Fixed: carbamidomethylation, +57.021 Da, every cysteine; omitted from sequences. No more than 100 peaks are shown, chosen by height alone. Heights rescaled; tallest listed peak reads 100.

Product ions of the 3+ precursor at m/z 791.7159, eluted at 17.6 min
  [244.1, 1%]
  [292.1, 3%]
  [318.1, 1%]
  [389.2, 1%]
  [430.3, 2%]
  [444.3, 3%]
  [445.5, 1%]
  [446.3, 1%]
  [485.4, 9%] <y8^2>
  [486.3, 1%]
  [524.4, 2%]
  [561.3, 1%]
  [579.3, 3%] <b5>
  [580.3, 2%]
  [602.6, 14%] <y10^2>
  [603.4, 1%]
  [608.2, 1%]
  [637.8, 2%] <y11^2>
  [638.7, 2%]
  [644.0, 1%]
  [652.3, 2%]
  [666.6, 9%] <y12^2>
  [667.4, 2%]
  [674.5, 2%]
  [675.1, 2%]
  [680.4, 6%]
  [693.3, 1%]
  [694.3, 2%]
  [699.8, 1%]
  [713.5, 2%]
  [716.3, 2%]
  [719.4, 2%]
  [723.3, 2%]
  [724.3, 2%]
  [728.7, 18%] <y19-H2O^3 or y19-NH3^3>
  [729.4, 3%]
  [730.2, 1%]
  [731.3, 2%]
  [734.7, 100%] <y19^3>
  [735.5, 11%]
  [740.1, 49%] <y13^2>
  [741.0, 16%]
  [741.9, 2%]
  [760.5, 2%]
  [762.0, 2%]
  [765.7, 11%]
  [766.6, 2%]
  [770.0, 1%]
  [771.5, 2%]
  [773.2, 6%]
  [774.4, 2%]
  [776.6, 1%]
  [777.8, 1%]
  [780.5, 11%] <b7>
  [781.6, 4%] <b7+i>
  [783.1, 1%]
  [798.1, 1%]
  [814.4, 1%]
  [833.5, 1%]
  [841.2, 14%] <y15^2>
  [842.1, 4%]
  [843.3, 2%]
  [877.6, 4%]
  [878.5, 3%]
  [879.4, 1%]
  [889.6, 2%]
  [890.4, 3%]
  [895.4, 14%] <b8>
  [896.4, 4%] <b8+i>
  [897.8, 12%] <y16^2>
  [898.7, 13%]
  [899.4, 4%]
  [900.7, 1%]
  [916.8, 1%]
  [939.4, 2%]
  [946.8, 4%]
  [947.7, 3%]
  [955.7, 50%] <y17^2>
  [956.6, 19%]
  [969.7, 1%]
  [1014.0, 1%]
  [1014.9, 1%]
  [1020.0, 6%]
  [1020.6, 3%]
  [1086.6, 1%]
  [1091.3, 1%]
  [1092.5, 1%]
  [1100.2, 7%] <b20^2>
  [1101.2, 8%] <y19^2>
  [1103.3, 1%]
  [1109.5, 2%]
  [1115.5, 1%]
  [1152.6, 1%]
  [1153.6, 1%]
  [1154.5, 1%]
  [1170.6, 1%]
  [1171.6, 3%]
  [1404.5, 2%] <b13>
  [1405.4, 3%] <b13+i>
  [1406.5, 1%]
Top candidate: GDYKDNSDFGAPHPQVQSVRR
Reliability: 0.99
Modifications: none
Theoretical neutral mass: 2372.1258 Da
Bond coverage: 11 of 20
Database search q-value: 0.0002
Organism: Rattus norvegicus
Neutral mass: 2372.126 Da

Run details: Sample origin: Rattus norvegicus. Retina proteins trypsin-digested, C18 cleanup; nanoLC (bioZen Peptide XB-C18, 15 cm, 100 min gradient) on LTQ Orbitrap Velos Pro, data-dependent acquisition, Orbitrap MS1 at 60,000, ion-trap CID MS/MS; label-free spectral counting. Experimental condition: strain: Brown Norway; material: retina. Peptides were produced with trypsin as the protease. Run on LTQ Orbitrap Velos. Fragment m/z values are accurate only to about 0.5.